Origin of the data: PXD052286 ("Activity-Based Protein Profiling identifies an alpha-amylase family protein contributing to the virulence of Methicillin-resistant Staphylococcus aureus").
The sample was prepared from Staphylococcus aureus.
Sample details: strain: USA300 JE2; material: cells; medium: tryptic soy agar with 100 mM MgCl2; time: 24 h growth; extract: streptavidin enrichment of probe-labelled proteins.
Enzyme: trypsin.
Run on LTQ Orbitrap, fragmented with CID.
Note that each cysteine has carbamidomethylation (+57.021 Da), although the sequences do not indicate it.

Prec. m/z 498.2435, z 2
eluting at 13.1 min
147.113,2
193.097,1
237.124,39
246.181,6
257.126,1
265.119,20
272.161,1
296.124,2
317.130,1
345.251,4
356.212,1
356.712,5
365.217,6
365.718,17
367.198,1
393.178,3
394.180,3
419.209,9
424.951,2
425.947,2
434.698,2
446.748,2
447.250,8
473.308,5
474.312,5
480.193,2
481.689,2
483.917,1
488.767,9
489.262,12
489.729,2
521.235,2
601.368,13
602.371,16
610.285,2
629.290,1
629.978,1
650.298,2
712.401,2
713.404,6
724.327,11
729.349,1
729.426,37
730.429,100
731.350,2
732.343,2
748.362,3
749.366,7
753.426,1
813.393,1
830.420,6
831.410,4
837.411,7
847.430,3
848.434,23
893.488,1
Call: SAINQDGYK
Certainty: fair, 70%
Fragment annotation: 147.113 y1 | 272.161 b3 | 367.198 y3 | 419.209 y7^2+ | 489.729 parent-NH3^2+ | 610.285 y5 | 629.290 b6 | 724.327 y6 | 837.411 y7